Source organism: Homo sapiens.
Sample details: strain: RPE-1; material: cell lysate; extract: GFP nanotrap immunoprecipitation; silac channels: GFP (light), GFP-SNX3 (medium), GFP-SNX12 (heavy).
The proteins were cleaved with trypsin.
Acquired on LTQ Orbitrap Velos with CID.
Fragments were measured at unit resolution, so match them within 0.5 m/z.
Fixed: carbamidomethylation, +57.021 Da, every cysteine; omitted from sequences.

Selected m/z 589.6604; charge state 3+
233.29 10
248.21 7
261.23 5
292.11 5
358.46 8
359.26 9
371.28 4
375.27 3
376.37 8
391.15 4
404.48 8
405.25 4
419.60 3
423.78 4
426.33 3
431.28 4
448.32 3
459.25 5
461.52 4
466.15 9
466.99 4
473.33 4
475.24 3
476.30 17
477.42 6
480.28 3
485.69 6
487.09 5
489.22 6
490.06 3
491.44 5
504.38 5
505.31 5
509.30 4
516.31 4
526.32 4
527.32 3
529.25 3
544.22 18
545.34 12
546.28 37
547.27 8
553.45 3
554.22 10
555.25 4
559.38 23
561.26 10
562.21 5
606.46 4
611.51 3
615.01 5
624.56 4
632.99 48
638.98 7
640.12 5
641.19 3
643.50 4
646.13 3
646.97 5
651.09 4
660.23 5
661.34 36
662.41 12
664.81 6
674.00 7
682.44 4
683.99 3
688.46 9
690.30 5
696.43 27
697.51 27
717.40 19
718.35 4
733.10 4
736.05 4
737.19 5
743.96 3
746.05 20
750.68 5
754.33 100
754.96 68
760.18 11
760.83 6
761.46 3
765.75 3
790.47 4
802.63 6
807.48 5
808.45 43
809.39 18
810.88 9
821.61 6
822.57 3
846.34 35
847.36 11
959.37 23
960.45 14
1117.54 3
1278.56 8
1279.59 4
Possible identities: {"YGALALQEIFDGIQPK(+4)": "99%"}
Error: +2.3 ppm
Explained intensity: 38%
Cleavages seen: 10 of 15
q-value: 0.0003
Protein match: Exportin-2 (CSE1L, P55060)
Taxon: Homo sapiens
Residues the ladder does not order: Y1-A3, L4-A5, L6-Q7, P15-K16
Interpreted peaks: y2 at 248.21, b3 at 292.11, y3-NH3 or b7++ at 359.26, b5 at 476.30, b5 isotope at 477.42, b9++ at 480.28, y4 at 489.22, y5-NH3 at 529.25, y5 at 546.28, y5 isotope at 547.27, b10++ at 554.22, a6 at 561.26, y6 at 661.34, y6 isotope at 662.41, b13++ at 696.43, b7 at 717.40, b7 isotope at 718.35, b14++ at 760.18, y7 at 808.45, y7 isotope at 809.39, b8 at 846.34, b8 isotope at 847.36, b9 at 959.37, b9 isotope at 960.45, b12 at 1278.56, b12 isotope at 1279.59